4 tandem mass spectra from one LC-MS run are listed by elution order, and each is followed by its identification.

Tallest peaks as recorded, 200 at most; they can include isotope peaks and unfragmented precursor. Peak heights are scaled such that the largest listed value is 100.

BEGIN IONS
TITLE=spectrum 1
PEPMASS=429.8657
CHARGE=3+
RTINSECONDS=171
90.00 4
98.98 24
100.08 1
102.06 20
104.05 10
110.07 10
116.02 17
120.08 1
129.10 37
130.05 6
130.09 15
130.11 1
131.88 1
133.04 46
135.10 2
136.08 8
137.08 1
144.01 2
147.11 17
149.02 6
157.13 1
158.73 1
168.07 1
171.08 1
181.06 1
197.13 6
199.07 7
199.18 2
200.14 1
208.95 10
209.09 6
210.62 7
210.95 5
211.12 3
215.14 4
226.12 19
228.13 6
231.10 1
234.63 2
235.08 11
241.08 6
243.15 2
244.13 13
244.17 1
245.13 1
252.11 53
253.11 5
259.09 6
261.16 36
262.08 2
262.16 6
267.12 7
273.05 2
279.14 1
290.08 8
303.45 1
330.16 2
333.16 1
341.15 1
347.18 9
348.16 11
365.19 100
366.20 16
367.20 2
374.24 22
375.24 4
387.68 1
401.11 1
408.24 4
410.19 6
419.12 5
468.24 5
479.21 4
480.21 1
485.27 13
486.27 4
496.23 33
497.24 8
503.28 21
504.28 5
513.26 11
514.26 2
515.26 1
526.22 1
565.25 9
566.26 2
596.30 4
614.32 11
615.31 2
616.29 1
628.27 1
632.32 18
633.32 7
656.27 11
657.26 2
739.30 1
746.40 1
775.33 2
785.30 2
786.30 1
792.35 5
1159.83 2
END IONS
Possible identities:
  NHLMC(cam)EEINK: 0.99
Modifications: carbamidomethylation on C5
Monoisotopic mass: 1286.5747 Da
Precursor error: +0.4 ppm
From protein: Protein-L-isoaspartate O-methyltransferase (pcm, P56133)
Peak assignments: y1 147.11; y2 261.16; y3 374.24; y4 503.28; y5 632.32; y6 792.35; b2 252.11; b3 365.19; b4 496.23; b5 656.27; y1-H2O 129.10; y1-NH3 130.09; y2-H2O 243.15; y2-NH3 244.13; y4-H2O 485.27; y5-H2O 614.32; y6-NH3 775.33; y6-H2O^2 387.68; b2-NH3 235.08; b3-H2O 347.18; b3-NH3 348.16; b4-NH3 479.21; a4 468.24; a5 628.27; internal IN-CO 200.14; internal IN 228.13; internal EE-CO 231.10; internal EE-H2O 241.08; internal LM 245.13; internal EE 259.09; internal C(cam)E-CO 262.08; internal C(cam)E 290.08; internal C(cam)EE-H2O 401.11; internal C(cam)EE 419.12; immonium E 102.06; immonium M 104.05; immonium H 110.07; immonium C(cam) 133.04; y1-H2O M+1 130.11; b2 M+1 253.11; y2 M+1 262.16; b3 M+1 366.20; b3 M+2 367.20; y3 M+1 375.24; b4-NH3 M+1 480.21; y4-H2O M+1 486.27; b4 M+1 497.24; y4 M+1 504.28; y5 M+1 633.32

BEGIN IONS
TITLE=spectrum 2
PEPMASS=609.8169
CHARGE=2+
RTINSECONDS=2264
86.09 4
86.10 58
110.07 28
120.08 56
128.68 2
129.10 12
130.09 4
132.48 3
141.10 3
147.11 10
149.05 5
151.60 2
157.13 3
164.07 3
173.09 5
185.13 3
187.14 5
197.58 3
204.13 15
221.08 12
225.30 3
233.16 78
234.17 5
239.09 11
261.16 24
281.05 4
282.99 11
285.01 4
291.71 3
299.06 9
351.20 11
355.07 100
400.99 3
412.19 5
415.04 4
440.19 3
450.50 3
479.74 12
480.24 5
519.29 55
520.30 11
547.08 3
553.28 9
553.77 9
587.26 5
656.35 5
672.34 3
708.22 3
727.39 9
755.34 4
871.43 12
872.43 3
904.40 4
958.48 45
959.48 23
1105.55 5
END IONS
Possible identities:
  IFSGSAHPAFGK: 0.99
Modifications: none
Monoisotopic mass: 1217.6193 Da
Precursor error: -0.0 ppm
From protein: Ribose-phosphate pyrophosphokinase (prs, P56184)
Peak assignments: y1 147.11; y2 204.13; y3 351.20; y5 519.29; y6 656.35; y7 727.39; y9 871.43; y10 958.48; y10^2 479.74; y11 1105.55; y11^2 553.28; b2 261.16; y1-H2O 129.10; y1-NH3 130.09; a2 233.16; immonium L/I 86.10; immonium H 110.07; immonium F 120.08; a2 M+1 234.17; y10^2 M+1 480.24; y5 M+1 520.30; y11^2 M+1 553.77; y9 M+1 872.43; y10 M+1 959.48

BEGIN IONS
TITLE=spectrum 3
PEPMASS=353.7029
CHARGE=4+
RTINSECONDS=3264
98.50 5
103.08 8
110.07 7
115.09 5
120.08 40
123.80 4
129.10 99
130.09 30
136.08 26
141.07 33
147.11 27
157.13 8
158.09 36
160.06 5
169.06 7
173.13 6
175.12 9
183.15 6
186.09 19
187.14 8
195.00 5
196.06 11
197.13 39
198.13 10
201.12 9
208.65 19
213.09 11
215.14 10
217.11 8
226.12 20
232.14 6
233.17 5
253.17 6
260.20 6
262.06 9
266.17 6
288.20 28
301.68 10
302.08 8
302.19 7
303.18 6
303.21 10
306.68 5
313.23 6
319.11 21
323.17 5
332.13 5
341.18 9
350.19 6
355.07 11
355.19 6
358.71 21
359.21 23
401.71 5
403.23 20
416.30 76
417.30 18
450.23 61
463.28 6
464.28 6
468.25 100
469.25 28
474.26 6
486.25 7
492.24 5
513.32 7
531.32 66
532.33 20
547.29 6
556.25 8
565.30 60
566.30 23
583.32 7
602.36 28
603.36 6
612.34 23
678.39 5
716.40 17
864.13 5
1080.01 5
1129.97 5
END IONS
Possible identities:
  EIKDPLNADLRK: 0.99
Modifications: none
Monoisotopic mass: 1410.7831 Da
Precursor error: -0.4 ppm
From protein: Bifunctional protein HldE (hldE, O25529)
Peak assignments: y1 147.11; y2 303.21; y3 416.30; y3^2 208.65; y4 531.32; y4^2 266.17; y5 602.36; y5^2 301.68; y6 716.40; y6^2 358.71; b4 486.25; y1-H2O 129.10; y1-NH3 130.09; y4-H2O 513.32; y6-NH3^2 350.19; b4-H2O 468.25; b5-H2O 565.30; b6-H2O 678.39; a2 215.14; internal NA-CO 158.09; internal NA 186.09; internal DP 213.09; internal KDP 341.18; y5^2 M+1 302.19; y3 M+1 417.30; b4-H2O M+1 469.25; y4 M+1 532.33; b5-H2O M+1 566.30; y5 M+1 603.36

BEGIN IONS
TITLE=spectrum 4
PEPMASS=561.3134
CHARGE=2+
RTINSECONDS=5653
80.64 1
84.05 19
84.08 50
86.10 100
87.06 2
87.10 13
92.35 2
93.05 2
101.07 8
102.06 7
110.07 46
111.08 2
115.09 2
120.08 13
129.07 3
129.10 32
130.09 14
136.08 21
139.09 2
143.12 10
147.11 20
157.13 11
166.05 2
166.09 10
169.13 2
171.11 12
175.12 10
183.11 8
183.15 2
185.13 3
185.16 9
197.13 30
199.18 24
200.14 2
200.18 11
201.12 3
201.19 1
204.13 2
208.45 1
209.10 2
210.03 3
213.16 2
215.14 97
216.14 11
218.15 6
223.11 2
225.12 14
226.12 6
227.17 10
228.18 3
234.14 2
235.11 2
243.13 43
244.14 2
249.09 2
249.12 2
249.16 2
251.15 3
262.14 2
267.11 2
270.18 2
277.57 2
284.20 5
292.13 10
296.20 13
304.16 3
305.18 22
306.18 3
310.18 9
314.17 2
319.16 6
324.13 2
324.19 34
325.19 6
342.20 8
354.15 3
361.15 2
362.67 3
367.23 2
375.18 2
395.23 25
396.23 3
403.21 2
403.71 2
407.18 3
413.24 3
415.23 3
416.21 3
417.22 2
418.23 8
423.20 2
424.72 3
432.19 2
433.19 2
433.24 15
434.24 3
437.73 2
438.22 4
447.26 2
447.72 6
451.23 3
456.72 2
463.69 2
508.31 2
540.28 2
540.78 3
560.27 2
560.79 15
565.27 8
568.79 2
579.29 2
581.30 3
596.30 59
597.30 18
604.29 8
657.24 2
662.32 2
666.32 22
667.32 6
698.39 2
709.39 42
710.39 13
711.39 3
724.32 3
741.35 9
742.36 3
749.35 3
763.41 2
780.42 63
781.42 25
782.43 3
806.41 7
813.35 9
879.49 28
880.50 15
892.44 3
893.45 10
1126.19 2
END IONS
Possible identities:
  ELVALYQSAK: 0.99
Modifications: none
Monoisotopic mass: 1120.6128 Da
Precursor error: -0.5 ppm
Peak assignments: y1 147.11; y2 218.15; y3 305.18; y4 433.24; y5 596.30; y6 709.39; y7 780.42; y8 879.49; b2 243.13; b3 342.20; b4 413.24; y1-H2O 129.10; y1-NH3 130.09; y2-H2O 200.14; y2-NH3 201.12; y4-H2O 415.23; y4-NH3 416.21; b2-H2O 225.12; b3-H2O 324.19; b4-H2O 395.23; b5-H2O 508.31; a1 102.06; a2 215.14; internal VA-CO 143.12; internal AL-CO 157.13; internal VA 171.11; internal AL 185.13; internal LV-CO 185.16; internal LV 213.16; internal LVA 284.20; internal YQ 292.13; internal VALY 447.26; immonium E-H2O 84.05; immonium K-NH3 84.08; immonium L/I 86.10; immonium Q 101.07; immonium Y 136.08; immonium L/I M+1 87.10; a2 M+1 216.14; b2 M+1 244.14; y3 M+1 306.18; b3-H2O M+1 325.19; b4-H2O M+1 396.23; y4 M+1 434.24; y5 M+1 597.30; y6 M+1 710.39; y6 M+2 711.39; y7 M+1 781.42; y7 M+2 782.43; y8 M+1 880.50

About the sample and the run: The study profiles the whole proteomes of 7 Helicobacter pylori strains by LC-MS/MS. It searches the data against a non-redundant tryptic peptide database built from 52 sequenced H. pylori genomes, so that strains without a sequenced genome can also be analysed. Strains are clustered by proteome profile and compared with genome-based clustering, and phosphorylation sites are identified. Experimental condition: organism: Helicobacter pylori. Proteins were digested with trypsin.